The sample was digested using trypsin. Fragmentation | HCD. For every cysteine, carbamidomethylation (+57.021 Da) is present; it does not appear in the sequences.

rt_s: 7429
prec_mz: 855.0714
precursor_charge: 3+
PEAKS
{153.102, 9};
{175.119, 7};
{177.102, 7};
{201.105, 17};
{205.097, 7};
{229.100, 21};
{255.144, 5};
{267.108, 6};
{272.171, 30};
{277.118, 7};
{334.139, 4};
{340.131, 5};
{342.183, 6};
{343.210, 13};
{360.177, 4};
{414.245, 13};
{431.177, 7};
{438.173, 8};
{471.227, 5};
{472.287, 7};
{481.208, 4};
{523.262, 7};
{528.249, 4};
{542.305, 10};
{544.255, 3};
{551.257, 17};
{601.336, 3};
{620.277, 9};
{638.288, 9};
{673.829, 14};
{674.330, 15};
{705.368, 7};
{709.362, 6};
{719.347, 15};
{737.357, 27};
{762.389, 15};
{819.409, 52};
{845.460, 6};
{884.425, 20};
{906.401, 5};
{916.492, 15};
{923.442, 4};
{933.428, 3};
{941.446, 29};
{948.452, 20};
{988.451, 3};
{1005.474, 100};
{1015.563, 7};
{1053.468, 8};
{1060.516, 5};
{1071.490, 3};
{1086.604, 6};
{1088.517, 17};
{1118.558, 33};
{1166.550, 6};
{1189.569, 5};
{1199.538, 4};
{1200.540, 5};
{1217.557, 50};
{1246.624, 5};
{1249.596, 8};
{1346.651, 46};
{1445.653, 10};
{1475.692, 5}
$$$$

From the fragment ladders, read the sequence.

Precursor: m/z 855.0714; charge: 3+; neutral mass: 2562.192 Da.

Beginning at water plus a proton (19.018), read the y ions from the C-terminus:
y1 175.119: +156.101 = R
y2 272.171: +97.052 = P
y3 343.210: +71.039 = A
y4 414.245: +71.035 = A
y5 542.305: +128.060 = Q
y6 705.368: +163.063 = Y
y7 762.389: +57.021 = G
y8 819.409: +57.020 = G
y9 948.452: +129.043 = E
y10 1005.474: +57.022 = G
y11 1118.558: +113.084 = L/I
y12 1249.596: +131.038 = M
y13 1346.651: +97.055 = P
y14 1475.692: +129.041 = E
Spacing between the final y ion and MH+: 1087.51 = residues not identified by this step

b fragments, read from the N-terminus, starting with one proton (1.007):
b2 267.108: +266.101 = a mass that would fit E + H
b4 438.173: +171.065 = a mass that would fit G + N
b5 551.257: +113.084 = L/I
b6 638.288: +87.031 = S
b7 737.357: +99.069 = V
b8 884.425: +147.068 = F
b9 941.446: +57.021 = G
b10 1088.517: +147.071 = F
b11 1217.557: +129.040 = E
b13 1445.653: +228.096 = a mass that would fit D + L/I, or E + V, or M + P, or N + N

These singly charged ions give only part of the sequence: [266.101][171.065]LSVFGFEPMLGEGGYQAAPR. I and L are not distinguished.

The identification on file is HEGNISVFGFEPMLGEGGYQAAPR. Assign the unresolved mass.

266.101 Da is HE, whose residues add up to 266.102.
171.065 Da is GN, whose residues add up to 171.064.
Peptide mass: 2562.196 Da (calculated).

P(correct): 99%
What each peak is:
- y1, 175.119
- internal-FG-CO, 177.102
- internal-PM-CO, 201.105
- internal-FG, 205.097
- internal-PM, 229.100
- y2-NH3, 255.144
- b2, 267.108
- y2, 272.171
- internal-FE, 277.118
- internal-GFE, 334.139
- internal-PML, 342.183
- y3, 343.210
- b7-H2O++, 360.177
- y4, 414.245
- b4, 438.173
- b9++, 471.227
- internal-FGFE, 481.208
- a5, 523.262
- internal-PMLGE, 528.249
- y5, 542.305
- b5, 551.257
- b6-H2O, 620.277
- b6, 638.288
- y13++, 673.829
- y13++ M+1, 674.330
- y6, 705.368
- a7, 709.362
- b7-H2O, 719.347
- b7, 737.357
- y7, 762.389
- y8, 819.409
- b8, 884.425
- b9-H2O, 923.442
- b9, 941.446
- y9, 948.452
- y10-NH3, 988.451
- y10, 1005.474
- a10, 1060.516
- b10-NH3, 1071.490
- b10, 1088.517
- y11, 1118.558
- a11, 1189.569
- b11-H2O, 1199.538
- b11-NH3, 1200.540
- b11, 1217.557
- y12, 1249.596
- y13, 1346.651
- b13, 1445.653
- y14, 1475.692